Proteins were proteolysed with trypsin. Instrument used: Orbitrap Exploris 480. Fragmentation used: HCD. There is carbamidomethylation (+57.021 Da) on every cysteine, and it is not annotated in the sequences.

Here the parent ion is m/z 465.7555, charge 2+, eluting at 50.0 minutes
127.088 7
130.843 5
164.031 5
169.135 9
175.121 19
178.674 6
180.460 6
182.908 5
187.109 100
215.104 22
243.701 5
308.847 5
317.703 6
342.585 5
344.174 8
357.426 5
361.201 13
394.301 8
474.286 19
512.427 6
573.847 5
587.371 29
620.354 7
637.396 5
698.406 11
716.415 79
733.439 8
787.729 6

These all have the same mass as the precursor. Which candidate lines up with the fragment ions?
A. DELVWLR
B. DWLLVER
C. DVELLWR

Result: C, DVELLWR. How many b and y ions match? 2 for A, 1 for B and 6 for C.

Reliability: almost certain
Peak annotations: 175.121 y1, 361.201 y2, 474.286 y3, 587.371 y4, 716.415 y5, 215.104 b2, 344.174 y2-NH3, 698.406 y5-H2O, 187.109 a2